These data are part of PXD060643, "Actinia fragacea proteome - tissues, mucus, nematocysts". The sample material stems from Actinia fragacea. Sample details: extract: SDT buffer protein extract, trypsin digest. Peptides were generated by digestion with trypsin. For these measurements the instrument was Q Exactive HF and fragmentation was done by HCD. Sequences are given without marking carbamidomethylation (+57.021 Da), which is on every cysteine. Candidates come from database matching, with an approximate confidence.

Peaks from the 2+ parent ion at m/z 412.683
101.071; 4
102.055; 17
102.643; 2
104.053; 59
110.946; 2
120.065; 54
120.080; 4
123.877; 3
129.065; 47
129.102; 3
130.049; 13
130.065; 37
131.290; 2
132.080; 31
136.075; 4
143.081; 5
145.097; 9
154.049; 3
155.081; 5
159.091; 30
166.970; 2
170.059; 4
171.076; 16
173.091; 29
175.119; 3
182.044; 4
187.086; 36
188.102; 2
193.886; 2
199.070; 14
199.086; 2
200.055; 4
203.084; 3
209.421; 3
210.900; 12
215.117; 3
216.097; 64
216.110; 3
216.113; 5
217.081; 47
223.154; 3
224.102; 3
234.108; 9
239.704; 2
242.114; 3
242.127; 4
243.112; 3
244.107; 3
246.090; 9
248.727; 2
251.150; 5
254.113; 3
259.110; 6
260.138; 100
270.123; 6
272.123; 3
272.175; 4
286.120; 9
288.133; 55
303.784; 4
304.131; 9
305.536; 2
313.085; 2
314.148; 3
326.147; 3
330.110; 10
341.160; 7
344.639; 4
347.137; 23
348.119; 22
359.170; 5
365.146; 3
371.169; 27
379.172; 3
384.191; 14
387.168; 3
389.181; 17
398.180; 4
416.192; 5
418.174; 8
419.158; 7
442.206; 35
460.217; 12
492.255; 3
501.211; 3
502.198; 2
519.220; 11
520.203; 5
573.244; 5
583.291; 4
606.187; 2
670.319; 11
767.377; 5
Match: TWTAMNT
Match confidence: 95%
PTMs: none | Calculated mass: 823.3534 Da | Explained intensity: 63% | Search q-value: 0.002 | Neutral mass: 823.351 Da | Order not fixed by the main ion series: T1-W2
Interpreted peaks: [(260.138, "a2"), (216.097, "y2-H2O"), (104.053, "imm(M)"), (288.133, "b2"), (120.065, "y1"), (217.081, "y2-NH3"), (442.206, "b4-H2O"), (159.091, "imm(W)"), (173.091, "int TA"), (371.169, "b3-H2O"), (347.137, "y3-H2O"), (348.119, "y3-NH3"), (102.055, "y1-H2O"), (389.181, "b3"), (460.217, "b4"), (519.220, "y5-H2O"), (246.090, "int MN"), (234.108, "y2"), (304.131, "int TAM"), (145.097, "int TA-CO"), (286.120, "int TAM-H2O"), (418.174, "y4-H2O"), (341.160, "int WTA-H2O"), (419.158, "y4-NH3"), (270.123, "b2-H2O"), (359.170, "int WTA"), (520.203, "y5-NH3"), (573.244, "b5-H2O"), (155.081, "int TA-H2O"), (203.084, "int AM"), (365.146, "y3")]